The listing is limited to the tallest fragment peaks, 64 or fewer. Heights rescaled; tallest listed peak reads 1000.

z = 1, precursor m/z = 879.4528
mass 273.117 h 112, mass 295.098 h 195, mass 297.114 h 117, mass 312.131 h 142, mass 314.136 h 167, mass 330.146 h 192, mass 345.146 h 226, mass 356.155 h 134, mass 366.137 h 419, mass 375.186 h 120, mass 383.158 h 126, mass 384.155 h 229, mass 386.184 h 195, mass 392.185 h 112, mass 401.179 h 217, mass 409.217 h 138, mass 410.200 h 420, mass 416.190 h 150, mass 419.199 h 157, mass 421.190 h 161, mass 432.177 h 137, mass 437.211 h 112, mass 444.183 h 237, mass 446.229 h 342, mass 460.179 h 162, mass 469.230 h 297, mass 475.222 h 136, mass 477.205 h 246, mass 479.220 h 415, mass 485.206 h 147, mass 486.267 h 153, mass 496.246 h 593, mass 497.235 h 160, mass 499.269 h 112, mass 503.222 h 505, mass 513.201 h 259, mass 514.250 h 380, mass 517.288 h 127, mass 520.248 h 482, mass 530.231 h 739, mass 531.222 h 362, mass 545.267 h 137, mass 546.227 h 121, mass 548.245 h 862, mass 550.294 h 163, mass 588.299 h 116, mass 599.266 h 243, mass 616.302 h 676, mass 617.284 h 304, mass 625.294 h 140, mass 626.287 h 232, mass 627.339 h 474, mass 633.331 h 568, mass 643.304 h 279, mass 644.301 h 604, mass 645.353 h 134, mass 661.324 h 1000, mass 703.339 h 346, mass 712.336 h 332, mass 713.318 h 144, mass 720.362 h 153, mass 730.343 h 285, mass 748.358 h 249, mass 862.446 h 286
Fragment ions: 517.29 (y6), 645.35 (y7 +Q), 477.21 (b5), 548.25 (b6 +A), 661.32 (b7 +L), 748.36 (b8 +S), 627.34 (y7-H2O), 460.18 (b5-NH3), 530.23 (b6-H2O), 531.22 (b6-NH3), 644.30 (b7-NH3), 730.34 (b8-H2O), 520.25 (a6), 633.33 (a7), 720.36 (a8), 273.12 (int SQG)
Leading candidate: FSQGGALSL (0.99)
Modified residues: none
Chemical formula: C39H62N10O13
Precursor error: -4.8 ppm
Intensity explained: 37%
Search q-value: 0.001

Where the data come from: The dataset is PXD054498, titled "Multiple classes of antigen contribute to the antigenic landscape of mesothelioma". The sample was taken from Homo sapiens. Experimental condition: material: pleural effusion cells; clinical group: epithelioid malignant pleural mesothelioma; extract: HLA class I peptides (W6/32 immunoprecipitation). There was no protease digestion in this experiment. Run on Bruker Daltonics timsTOF series.